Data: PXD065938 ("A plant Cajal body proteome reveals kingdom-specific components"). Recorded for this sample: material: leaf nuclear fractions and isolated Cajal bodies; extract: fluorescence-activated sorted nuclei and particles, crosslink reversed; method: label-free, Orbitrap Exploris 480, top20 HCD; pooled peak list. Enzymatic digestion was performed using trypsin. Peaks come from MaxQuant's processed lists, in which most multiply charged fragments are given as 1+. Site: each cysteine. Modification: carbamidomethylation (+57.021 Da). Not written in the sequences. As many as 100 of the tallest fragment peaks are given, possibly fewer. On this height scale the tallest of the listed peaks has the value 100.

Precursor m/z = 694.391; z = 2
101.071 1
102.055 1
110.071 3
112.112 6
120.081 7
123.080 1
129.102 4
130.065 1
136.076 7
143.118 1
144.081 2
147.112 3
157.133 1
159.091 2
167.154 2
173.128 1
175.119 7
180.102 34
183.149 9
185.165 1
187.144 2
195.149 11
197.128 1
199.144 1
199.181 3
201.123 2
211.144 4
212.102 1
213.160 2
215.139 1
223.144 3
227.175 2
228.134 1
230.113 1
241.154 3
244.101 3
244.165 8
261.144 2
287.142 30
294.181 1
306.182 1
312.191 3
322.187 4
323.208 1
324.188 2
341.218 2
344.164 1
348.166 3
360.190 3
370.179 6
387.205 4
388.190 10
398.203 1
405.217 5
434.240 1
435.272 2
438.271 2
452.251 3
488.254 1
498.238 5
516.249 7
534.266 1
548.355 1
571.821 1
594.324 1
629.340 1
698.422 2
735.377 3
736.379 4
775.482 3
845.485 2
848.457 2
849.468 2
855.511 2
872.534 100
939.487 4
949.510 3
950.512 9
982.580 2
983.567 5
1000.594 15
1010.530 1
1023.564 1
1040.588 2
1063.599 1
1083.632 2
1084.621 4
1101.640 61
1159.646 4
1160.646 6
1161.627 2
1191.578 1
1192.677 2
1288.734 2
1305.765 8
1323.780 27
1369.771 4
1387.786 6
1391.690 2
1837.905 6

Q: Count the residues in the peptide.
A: It contains 11 residues.

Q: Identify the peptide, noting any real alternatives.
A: [Delta:H(2)C(2)]-IM[Oxidation]TQPINLIFR
Probability correct: 85%

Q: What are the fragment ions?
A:
  101.071 imm Q
  112.112 a1
  120.081 imm F
  175.119 y1
  183.149 internal PI-CO
  199.181 internal LI-CO
  211.144 internal PI
  212.102 internal TQ-H2O
  223.144 b2-CH4SO
  227.175 internal LI
  228.134 internal IN
  230.113 internal TQ
  287.142 b2
  322.187 y2
  341.218 internal INL
  370.179 b3-H2O
  388.190 b3
  435.272 y3
  438.271 internal PINL
  452.251 b4-CH4SO
  488.254 a4
  498.238 b4-H2O
  516.249 b4
  548.355 y4
  698.422 internal PINLIF
  775.482 y6
  855.511 y7-NH3
  872.534 y7
  983.567 y8-NH3
  1000.594 y8
  1083.632 y9-H2O
  1084.621 y9-NH3
  1101.640 y9